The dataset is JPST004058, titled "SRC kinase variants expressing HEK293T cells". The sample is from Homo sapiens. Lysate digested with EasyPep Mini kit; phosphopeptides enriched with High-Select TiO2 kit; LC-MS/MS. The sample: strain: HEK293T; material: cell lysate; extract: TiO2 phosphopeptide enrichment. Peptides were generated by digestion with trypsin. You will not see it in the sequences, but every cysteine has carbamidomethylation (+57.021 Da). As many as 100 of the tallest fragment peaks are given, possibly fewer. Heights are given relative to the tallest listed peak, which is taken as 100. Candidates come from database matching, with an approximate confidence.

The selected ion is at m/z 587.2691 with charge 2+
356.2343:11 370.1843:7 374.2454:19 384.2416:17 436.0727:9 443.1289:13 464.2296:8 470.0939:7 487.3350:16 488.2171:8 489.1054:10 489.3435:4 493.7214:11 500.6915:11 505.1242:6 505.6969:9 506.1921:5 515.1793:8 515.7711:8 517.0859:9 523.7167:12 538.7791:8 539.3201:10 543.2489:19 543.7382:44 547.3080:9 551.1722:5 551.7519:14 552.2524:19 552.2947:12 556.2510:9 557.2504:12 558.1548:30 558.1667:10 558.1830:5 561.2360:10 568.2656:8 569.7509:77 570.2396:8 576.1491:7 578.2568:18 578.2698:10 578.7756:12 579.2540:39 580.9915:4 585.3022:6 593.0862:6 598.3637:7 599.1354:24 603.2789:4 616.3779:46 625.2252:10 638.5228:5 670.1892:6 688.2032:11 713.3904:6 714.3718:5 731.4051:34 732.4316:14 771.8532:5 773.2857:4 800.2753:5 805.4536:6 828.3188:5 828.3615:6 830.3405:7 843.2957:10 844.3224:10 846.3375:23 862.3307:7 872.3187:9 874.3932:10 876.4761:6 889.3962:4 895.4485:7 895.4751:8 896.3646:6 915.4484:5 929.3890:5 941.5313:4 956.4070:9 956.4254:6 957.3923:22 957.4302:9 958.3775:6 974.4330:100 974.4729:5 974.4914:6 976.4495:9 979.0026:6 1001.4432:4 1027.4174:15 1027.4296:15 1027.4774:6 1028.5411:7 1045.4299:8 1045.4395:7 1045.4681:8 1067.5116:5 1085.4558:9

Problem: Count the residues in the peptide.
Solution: Number of residues: 9.

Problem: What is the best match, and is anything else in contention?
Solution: AQY[+79.9663]DELARK
Confidence: 0.99

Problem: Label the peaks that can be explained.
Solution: 374.2454 (y3 +ARK), 487.3350 (y4 +L), 616.3779 (y5 +E), 731.4051 (y6 +D), 974.4330 (y7 +Y[+79.9663]), 551.7519 (y8^2 +Q), 443.1289 (b3 +AQY[+79.9663]), 558.1548 (b4 +D), 800.2753 (b6 +EL), 1027.4296 (b8 +AR), 598.3637 (y5-18), 713.3904 (y6-18), 714.3718 (y6-17), 956.4254 (y7-18), 957.3923 (y7-17), 1085.4558 (y8-17), 505.6969 (b8-17^2), 578.2698 (p-18^2), 552.2524 (y8^2 M+1), 578.7756 (p-18^2 M+1)

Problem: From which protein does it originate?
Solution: Keratin, type I cytoskeletal 18 (KRT18, P05783), residues 254 to 262.